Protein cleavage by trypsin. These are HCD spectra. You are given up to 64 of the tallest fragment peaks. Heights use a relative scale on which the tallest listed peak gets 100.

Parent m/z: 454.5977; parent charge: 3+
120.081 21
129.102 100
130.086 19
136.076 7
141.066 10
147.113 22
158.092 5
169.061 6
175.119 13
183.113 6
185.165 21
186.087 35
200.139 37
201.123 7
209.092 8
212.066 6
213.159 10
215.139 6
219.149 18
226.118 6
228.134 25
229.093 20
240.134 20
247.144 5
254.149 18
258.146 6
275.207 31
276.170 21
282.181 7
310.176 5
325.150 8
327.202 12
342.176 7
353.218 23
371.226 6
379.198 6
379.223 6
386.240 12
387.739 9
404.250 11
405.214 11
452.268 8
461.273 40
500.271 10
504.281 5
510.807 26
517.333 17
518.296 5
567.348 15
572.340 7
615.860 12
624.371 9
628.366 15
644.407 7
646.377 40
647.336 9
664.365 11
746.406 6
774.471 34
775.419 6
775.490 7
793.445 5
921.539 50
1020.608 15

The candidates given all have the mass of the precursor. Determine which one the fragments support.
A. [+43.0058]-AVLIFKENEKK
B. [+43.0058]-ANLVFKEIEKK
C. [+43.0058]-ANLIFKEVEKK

B fits best.

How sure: 99%
Identified fragments:
- Imm-F, 120.081
- y1-H2O, 129.102
- y1-NH3, 130.086
- y1, 147.113
- int(LV-CO), 185.165
- int(NL-CO), 200.139
- b2-NH3, 212.066
- int(LV), 213.159
- int(VF-CO), 219.149
- int(NL), 228.134
- b2, 229.093
- int(KE-H2O), 240.134
- int(VF), 247.144
- int(KE), 258.146
- y2, 275.207
- int(FK), 276.170
- b3-NH3, 325.150
- int(NLV), 327.202
- b3, 342.176
- int(KEI-H2O), 353.218
- int(KEI), 371.226
- y6-NH3^2+, 379.223
- y3-H2O, 386.240
- y6^2+, 387.739
- y3, 404.250
- int(FKE), 405.214
- y7-H2O^2+, 452.268
- y7^2+, 461.273
- int(KEIE), 500.271
- int(VFKE), 504.281
- y8^2+, 510.807
- y4, 517.333
- int(FKEI), 518.296
- y9^2+, 567.348
- y10-NH3^2+, 615.860
- y10^2+, 624.371
- y5-H2O, 628.366
- y5, 646.377
- y6, 774.471
- y7, 921.539
- y8, 1020.608